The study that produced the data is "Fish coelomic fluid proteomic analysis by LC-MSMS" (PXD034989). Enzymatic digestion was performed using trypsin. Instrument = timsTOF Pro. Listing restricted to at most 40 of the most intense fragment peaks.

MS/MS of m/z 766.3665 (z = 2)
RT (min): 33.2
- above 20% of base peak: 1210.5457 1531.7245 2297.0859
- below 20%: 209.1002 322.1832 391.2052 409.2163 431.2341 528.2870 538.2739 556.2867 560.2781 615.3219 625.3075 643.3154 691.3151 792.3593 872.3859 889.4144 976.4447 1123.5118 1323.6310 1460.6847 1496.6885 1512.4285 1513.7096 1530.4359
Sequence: AHISFSPTMEQQR (confident)
Modifications: none; Molecular formula: C65H102N20O21S; Cleavages seen: 10 of 12; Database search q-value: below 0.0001; Protein match: Inter-alpha-trypsin inhibitor heavy chain H3 (LOC116035245, A0A8C9YZJ4); Neutral mass: 1530.718 Da; Order taken from the database: Q11-R13
Peak annotations:
- 209.1002: b2
- 322.1832: b3
- 391.2052: b4-H2O
- 409.2163: b4
- 431.2341: y3
- 528.2870: a5
- 538.2739: b5-H2O
- 556.2867: b5
- 560.2781: y4
- 615.3219: a6
- 625.3075: b6-H2O
- 643.3154: b6
- 691.3151: y5
- 792.3593: y6
- 872.3859: y7-NH3
- 889.4144: y7
- 976.4447: y8
- 1123.5118: y9
- 1210.5457: y10
- 1323.6310: y11
- 1460.6847: y12
- 1531.7245: precursor